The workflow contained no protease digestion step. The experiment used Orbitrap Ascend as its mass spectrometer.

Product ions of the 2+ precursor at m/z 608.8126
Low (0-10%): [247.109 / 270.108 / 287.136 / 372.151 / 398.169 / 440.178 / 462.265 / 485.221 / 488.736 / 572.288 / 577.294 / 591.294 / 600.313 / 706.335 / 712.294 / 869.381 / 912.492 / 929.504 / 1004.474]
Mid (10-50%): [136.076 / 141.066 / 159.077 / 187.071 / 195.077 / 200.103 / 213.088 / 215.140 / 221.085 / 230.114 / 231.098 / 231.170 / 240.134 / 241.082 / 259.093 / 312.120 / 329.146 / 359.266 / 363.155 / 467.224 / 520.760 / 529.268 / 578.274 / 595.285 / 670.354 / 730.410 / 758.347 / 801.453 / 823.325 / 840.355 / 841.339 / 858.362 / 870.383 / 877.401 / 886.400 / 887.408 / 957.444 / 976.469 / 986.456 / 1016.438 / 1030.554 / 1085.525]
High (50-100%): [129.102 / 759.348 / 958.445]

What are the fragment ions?
231.170 -> y2, 359.266 -> y3, 730.410 -> y6, 801.453 -> y7, 929.504 -> y8, 1030.554 -> y9, 187.071 -> b2, 858.362 -> b8, 986.456 -> b9, 1085.525 -> b10, 270.108 -> b3-H2O, 398.169 -> b4-H2O, 712.294 -> b7-NH3, 840.355 -> b8-H2O, 841.339 -> b8-NH3, 485.221 -> b9-NH3²⁺, 159.077 -> a2, 372.151 -> NQE internal

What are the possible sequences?
GETQANQEKVL
Probability correct: 99%
Likely interfering peptide: EEAQYQREY (2+, m/z 608.27): 259.093 -> b2, 467.224 -> y3, 595.285 -> y4, 758.347 -> y5, 957.444 -> y7